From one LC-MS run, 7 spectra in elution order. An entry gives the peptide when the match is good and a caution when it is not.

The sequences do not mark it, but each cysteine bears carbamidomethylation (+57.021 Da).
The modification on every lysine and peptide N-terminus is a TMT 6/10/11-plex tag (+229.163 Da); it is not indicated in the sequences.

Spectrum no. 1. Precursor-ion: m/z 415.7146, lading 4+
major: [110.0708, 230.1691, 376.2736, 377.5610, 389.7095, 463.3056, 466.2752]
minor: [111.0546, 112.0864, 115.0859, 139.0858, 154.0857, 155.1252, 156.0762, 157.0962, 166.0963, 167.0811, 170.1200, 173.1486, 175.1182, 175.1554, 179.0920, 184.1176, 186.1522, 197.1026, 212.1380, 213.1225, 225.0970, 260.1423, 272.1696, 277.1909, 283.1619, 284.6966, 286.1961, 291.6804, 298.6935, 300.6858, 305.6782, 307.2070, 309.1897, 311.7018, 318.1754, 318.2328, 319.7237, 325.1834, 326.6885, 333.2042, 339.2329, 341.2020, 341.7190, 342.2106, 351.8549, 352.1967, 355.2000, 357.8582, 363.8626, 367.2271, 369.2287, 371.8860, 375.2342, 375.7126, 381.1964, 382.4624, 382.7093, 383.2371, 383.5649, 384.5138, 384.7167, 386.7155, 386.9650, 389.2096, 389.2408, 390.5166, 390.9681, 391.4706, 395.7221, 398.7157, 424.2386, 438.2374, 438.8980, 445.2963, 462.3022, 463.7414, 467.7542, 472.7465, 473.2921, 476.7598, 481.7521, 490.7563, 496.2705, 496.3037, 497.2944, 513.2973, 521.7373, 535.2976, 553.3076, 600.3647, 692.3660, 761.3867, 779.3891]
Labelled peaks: immonium H (110.0708) | y2+ (463.3056) | b5-H3PO4++ (389.7095) | intact tag (230.1691) | y1+ (376.2736) | b7-H3PO4++ (481.7521) | b3++ (326.6885) | b1+ (367.2271) | immonium R-NH3 (112.0864) | y3-H2O++ (291.6804) | b4++ (355.2000) | y3++ (300.6858) | int. SH (225.0970) | b6-H3PO4++ (438.2374) | y2-H2O+ (445.2963) | b2+ (496.2705) | y3+ (600.3647) | b7-H2O++ (521.7373) | int. SH-CO (197.1026) | b1++ (184.1176) | b3-NH3++ (318.1754) | a1+ (339.2329) | b4-NH3+ (692.3660)
Likeliest peptide: HERGS[Phospho]PSHSK (high, 95%)
Taxon: Homo sapiens

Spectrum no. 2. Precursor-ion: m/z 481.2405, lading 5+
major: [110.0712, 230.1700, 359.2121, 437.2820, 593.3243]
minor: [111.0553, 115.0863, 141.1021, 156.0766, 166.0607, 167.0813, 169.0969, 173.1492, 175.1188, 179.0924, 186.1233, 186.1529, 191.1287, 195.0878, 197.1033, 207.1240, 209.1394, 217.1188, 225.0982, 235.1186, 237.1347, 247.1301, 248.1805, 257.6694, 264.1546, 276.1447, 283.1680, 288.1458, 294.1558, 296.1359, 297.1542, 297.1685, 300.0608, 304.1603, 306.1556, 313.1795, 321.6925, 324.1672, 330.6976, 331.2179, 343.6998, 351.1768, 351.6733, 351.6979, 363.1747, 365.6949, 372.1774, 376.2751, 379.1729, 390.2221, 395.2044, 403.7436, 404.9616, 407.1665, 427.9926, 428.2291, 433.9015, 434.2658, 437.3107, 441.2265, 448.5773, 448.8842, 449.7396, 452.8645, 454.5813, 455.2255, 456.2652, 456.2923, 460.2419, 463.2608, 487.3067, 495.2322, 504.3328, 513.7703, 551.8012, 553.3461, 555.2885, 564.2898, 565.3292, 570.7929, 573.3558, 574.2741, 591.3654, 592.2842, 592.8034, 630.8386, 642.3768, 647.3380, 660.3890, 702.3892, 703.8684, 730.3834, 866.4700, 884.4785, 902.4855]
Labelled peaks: immonium H (110.0712) | b3+ (593.3243) | b1+ (359.2121) | intact tag (230.1700) | a3+ (565.3292) | y1+ (376.2751) | b2+ (456.2652) | y2-NH3+ (487.3067) | a1+ (331.2179) | int. PA-CO (141.1021) | y3-H2O+ (573.3558) | int. PH (235.1186) | b4+ (730.3834) | int. PA (169.0969) | int. PH-CO (207.1240) | b4++ (365.6949) | y2+ (504.3328) | int. SH (225.0982) | int. GH (195.0878) | int. SH-CO (197.1033) | y4-H3PO4+ (660.3890) | b6++ (449.7396) | b8++ (564.2898) | int. PAQTGH (592.2842) | int. TGH (296.1359) | b7++ (513.7703) | int. HV (237.1347) | a4+ (702.3892) | int. PAQ (297.1542) | b9++ (592.8034) | int. HVS (324.1672) | int. HV-CO (209.1394) | int. HPA (306.1556) | int. GHV (294.1558) | y6-H3PO4+ (884.4785) | int. PAQTG (455.2255) | y3+ (591.3654) | y4-H3PO4++ (330.6976) | int. PHH (372.1774) | int. TGHV (395.2044) | b8-H2O++ (555.2885) | b10+++ (441.2265) | b3++ (297.1685) | y11-H3PO4++ (703.8684)
Likeliest peptide: EPHHPAQTGHVSHS[Phospho]SQK (low, 45%) / EPHHPAQTGHVSHSS[Phospho]QK (very low, 35%) / EPHHPAQTGHVS[Phospho]HSSQK (very low, 10%) / EPHHPAQT[Phospho]GHVSHSSQK (very low, 5%)
The site of the modification is ambiguous.
Taxon: Homo sapiens

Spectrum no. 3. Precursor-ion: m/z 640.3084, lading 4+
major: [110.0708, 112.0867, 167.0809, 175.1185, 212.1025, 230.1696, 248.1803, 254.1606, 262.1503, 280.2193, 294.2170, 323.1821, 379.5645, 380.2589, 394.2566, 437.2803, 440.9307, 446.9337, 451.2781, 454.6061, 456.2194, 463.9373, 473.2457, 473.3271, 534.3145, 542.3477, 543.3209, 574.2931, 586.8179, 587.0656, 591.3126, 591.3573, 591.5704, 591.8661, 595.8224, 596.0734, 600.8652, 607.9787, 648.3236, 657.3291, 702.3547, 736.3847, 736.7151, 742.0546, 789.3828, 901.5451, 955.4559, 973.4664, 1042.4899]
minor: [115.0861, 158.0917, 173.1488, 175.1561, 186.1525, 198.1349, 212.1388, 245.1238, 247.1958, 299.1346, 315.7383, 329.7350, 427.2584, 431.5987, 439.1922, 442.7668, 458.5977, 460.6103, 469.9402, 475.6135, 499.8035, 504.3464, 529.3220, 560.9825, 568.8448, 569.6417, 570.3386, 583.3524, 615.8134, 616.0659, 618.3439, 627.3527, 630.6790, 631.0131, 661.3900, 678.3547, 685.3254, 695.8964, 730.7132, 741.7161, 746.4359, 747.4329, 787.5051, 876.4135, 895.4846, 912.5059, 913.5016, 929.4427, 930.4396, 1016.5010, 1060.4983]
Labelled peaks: y9+ (973.4664) | b6-H3PO4++ (534.3145) | b4++ (451.2781) | intact tag (230.1696) | b3++ (394.2566) | y12-H3PO4++ (648.3236) | y1+ (175.1185) | y4+ (473.2457) | immonium R-NH3 (112.0867) | b1++ (294.2170) | b4+ (901.5451) | y7+ (789.3828) | y10-H3PO4+ (1042.4899) | y9-H2O+ (955.4559) | y5+ (574.2931) | y6+ (702.3547) | y2+ (262.1503) | y4-NH3+ (456.2194) | precursor-H3PO4++++ (615.8134) | y1-NH3+ (158.0917) | b5++ (499.8035) | int. PNS (299.1346) | precursor-H3PO4++++ 13C (616.0659) | y8+ (876.4135) | y2-NH3+ (245.1238) | b2++ (329.7350) | b3+ (787.5051) | b4-NH3++ (442.7668) | y6-NH3+ (685.3254)
Likeliest peptide: KAENPS[Phospho]PRS[Phospho]PSSQTPNSR (very high, 99%)
Taxon: Homo sapiens

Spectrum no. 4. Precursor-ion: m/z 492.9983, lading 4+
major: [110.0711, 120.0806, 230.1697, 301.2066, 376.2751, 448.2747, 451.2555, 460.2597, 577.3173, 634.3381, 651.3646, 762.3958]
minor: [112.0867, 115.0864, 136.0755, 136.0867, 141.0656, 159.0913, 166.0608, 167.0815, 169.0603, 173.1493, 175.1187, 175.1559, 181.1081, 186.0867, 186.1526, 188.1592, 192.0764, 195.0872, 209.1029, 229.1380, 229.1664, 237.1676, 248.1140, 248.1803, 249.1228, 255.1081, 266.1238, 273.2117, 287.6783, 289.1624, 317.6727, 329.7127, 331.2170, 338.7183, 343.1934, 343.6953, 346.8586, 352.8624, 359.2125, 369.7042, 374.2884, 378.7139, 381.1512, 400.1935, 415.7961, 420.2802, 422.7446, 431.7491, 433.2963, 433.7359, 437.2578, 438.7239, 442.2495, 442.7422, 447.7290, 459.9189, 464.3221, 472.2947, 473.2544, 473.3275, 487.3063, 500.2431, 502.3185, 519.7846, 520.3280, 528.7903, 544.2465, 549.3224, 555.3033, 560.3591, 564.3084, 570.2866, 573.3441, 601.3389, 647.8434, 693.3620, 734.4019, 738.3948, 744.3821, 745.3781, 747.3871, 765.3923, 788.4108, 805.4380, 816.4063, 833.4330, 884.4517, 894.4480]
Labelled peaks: immonium H (110.0711) | intact tag (230.1697) | b2+ (448.2747) | b3+ (577.3173) | b4+ (634.3381) | b1+ (301.2066) | y7-H3PO4++ (451.2555) | b5+ (762.3958) | immonium F (120.0806) | y1+ (376.2751) | a5+ (734.4019) | y8-H3PO4++ (519.7846) | y3-H3PO4+ (502.3185) | y2+ (433.2963) | b6+ (833.4330) | a1+ (273.2117) | a3+ (549.3224) | y4-H3PO4++ (329.7127) | a2+ (420.2802) | y9-H3PO4++ (555.3033) | int. AH (209.1029) | int. HG (195.0872) | immonium R-NH3 (112.0867) | int. AH-CO (181.1081) | y7++ (500.2431) | int. AHG (266.1238) | int. GQ (186.0867) | a6+ (805.4380) | y11-H3PO4++ (647.8434) | int. HGAD (381.1512) | y6-H3PO4++ (422.7446) | b5-H2O+ (744.3821) | b6-NH3+ (816.4063) | int. GADR (400.1935)
Likeliest peptide: AFEGQAHGADRS[Phospho]GK (very high, 99%)

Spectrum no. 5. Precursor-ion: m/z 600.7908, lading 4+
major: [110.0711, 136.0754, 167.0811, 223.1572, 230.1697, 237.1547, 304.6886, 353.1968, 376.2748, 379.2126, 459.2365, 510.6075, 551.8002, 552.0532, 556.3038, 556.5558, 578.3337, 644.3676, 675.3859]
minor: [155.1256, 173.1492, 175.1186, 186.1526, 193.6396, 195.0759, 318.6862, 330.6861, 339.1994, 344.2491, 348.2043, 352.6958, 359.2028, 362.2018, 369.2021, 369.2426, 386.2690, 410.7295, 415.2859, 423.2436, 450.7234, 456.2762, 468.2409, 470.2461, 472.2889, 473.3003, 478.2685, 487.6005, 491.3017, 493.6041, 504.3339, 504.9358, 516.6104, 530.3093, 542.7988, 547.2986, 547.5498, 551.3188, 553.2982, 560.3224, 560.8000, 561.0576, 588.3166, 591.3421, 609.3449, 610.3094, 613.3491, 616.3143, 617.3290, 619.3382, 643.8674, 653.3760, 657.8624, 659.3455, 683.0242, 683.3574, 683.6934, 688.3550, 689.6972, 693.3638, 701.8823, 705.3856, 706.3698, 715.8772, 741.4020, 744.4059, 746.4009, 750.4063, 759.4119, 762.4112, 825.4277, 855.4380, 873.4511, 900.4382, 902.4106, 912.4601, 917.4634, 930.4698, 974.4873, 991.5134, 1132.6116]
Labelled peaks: b4-H3PO4++ (353.1968) | intact tag (230.1697) | y1+ (376.2748) | y4+ (675.3859) | immonium Y (136.0754) | b6-H3PO4++ (459.2365) | b2++ (237.1547) | y8-H3PO4++ (644.3676) | y3+ (578.3337) | y2+ (491.3017) | b3++ (318.6862) | b1++ (193.6396) | y10-H3PO4++ (750.4063) | b4-H3PO4+ (705.3856) | b2-NH3+ (456.2762) | y3-H2O+ (560.3224) | y9-H3PO4++ (701.8823) | int. GK (415.2859) | b6-H3PO4+ (917.4634) | b3-NH3+ (619.3382) | y6-H3PO4+ (873.4511) | y5-H3PO4+ (744.4059) | int. DGK (530.3093) | b2+ (473.3003) | b7-H3PO4+ (974.4873) | b1+ (386.2690)
Likeliest peptide: RSYS[Phospho]PDGKES[Phospho]PSDK (very high, 99%)
Taxon: Homo sapiens

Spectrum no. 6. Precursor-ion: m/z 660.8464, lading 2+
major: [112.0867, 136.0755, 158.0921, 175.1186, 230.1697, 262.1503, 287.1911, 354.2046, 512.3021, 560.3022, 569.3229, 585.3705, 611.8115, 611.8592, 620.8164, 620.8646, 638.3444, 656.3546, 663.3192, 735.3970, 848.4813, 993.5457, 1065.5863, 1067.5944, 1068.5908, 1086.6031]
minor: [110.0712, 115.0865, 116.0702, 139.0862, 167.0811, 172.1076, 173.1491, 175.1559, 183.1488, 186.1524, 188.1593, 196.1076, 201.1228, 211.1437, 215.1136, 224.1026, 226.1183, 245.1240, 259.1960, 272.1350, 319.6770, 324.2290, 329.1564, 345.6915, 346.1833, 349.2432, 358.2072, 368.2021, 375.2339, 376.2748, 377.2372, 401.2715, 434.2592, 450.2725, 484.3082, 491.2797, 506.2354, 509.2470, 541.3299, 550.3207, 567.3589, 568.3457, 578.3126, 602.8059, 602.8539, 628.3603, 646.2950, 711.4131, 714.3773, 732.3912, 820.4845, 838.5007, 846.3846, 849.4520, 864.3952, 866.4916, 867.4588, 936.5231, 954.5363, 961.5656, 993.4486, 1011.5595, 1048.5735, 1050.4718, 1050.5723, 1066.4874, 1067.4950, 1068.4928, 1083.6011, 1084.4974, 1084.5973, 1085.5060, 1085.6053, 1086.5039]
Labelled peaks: intact tag (230.1697) | precursor-H3PO4++ (611.8592) | y5+ (585.3705) | b5-H3PO4+ (638.3444) | y1+ (175.1186) | b3+ (512.3021) | b1+ (287.1911) | y1-NH3+ (158.0921) | b4+ (569.3229) | immonium R-NH3 (112.0867) | y2+ (262.1503) | b6-H3PO4+ (735.3970) | b7-H3PO4+ (848.4813) | y9-H3PO4+ (936.5231) | y2-NH3+ (245.1240) | a3+ (484.3082) | a1+ (259.1960) | y3+ (375.2339) | y3-NH3+ (358.2072) | y7-H3PO4+ (711.4131) | y5-H2O+ (567.3589) | y5-NH3+ (568.3457) | a4+ (541.3299) | b8-H3PO4+ (961.5656) | int. PLL (324.2290)
Likeliest peptide: GPQGS[Phospho]PLLSR (very high, 99%)
Taxon: Homo sapiens

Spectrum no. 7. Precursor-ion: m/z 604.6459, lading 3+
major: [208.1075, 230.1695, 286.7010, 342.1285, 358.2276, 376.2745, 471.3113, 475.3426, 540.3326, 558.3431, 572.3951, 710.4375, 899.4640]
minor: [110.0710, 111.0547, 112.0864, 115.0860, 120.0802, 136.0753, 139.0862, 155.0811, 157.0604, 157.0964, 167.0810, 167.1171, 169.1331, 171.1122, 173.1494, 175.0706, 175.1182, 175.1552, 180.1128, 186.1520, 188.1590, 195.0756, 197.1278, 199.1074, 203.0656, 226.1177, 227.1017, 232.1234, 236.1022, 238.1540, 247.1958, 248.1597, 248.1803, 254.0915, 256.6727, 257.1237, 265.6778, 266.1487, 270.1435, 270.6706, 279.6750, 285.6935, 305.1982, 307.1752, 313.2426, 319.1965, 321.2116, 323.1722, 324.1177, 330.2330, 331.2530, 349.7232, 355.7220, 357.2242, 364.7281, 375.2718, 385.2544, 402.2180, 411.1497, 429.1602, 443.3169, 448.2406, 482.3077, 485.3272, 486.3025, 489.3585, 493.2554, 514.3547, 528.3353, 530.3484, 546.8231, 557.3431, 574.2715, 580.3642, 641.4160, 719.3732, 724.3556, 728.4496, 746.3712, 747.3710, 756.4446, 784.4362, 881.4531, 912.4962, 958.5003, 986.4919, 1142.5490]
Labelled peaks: y1+ (376.2745) | b3+ (558.3431) | b1+ (358.2276) | b2+ (471.3113) | y2+ (475.3426) | intact tag (230.1695) | y3+ (572.3951) | b6+ (899.4640) | int. PED (342.1285) | b3-H2O+ (540.3326) | y3++ (286.7010) | int. PE (227.1017) | a3+ (530.3484) | b5+ (784.4362) | int. PV-CO (169.1331) | int. PE-CO (199.1074) | a1+ (330.2330) | y4-H3PO4++ (321.2116) | y4-H3PO4+ (641.4160) | a2+ (443.3169) | b7+ (986.4919) | a5+ (756.4446) | y5-H3PO4++ (364.7281) | int. SS (175.0706) | int. SPED (429.1602) | int. SS-H2O (157.0604) | int. PV (197.1278) | b6-H2O+ (881.4531) | int. DS (203.0656) | b9-H3PO4+ (1142.5490) | a7+ (958.5003) | int. PED-H2O (324.1177) | y5-H3PO4+ (728.4496)
Likeliest peptide: QLSPEDSSS[Phospho]PVK (very high, 98%)
Taxon: Homo sapiens

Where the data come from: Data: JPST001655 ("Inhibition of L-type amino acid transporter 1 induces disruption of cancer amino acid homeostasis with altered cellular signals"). The sample is from Homo sapiens. Phosphoproteomics of three human biliary tract cancer cell lines treated briefly with the LAT1 inhibitor JPH203 versus untreated controls. Cells were treated for 15 or 30 minutes to find immediate phosphorylation signaling changes. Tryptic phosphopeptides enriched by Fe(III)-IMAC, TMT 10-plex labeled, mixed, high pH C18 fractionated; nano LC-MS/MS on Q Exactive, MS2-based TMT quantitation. Sample conditions: material: biliary tract cancer cells; strain: KKU-100; time: 15 min; extract: Fe(III)-IMAC phosphopeptide enrichment. The digest was prepared with trypsin. Acquired on Q Exactive.